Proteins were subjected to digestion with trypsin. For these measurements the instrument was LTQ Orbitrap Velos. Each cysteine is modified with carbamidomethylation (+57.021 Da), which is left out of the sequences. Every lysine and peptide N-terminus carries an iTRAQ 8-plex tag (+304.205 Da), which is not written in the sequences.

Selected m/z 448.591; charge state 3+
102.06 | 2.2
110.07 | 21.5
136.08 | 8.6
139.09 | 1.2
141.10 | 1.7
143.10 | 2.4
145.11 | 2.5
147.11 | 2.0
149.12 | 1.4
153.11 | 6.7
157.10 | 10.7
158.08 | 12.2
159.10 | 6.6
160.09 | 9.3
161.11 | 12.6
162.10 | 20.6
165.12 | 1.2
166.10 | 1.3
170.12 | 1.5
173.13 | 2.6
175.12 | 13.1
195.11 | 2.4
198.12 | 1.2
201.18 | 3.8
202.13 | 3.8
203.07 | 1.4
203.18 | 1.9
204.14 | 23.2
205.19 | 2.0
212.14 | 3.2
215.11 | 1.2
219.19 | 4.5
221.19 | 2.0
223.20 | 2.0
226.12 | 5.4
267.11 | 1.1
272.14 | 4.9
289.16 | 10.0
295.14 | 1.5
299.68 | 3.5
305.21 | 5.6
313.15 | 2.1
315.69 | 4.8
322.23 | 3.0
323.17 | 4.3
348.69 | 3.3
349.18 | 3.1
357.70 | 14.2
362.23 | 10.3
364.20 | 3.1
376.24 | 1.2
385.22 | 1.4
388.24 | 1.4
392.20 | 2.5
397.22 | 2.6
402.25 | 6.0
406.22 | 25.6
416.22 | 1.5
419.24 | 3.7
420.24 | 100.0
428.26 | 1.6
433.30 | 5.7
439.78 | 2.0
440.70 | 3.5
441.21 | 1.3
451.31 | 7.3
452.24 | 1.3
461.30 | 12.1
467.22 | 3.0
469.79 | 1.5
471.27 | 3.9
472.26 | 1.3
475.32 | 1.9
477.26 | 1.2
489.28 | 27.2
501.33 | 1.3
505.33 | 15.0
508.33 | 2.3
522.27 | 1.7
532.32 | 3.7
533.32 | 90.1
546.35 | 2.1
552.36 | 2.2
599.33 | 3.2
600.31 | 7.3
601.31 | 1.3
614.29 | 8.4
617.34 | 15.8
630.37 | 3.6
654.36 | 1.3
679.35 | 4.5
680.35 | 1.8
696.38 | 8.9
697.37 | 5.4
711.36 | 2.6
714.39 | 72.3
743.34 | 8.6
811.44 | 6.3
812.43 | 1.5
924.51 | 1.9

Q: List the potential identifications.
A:
  DLPPQSIGGR [0.99]

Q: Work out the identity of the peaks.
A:
b1	420.24
b2	533.32
y7	714.39
y5	489.28
y8²⁺	406.22
y6	617.34
a2	505.33
y7²⁺	357.70
y1	175.12
y3	289.16
y7-H2O	696.38
y6-NH3	600.31
y8	811.44
y4	402.25
cleaved tag	305.21
y7-NH3	697.37
internal PQ	226.12
y3-NH3	272.14
internal PPQ	323.17
y5-H2O	471.27
b3	630.37
y7-H2O²⁺	348.69
y6-H2O	599.33
y7-NH3²⁺	349.18
y8-H2O²⁺	397.22
internal PP	195.11
internal PQS	313.15
internal PQS-H2O	295.14
y4-NH3	385.22
y5-NH3	472.26
y2-NH3	215.11
internal PQ-CO	198.12

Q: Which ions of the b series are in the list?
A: b1, b2 and b3.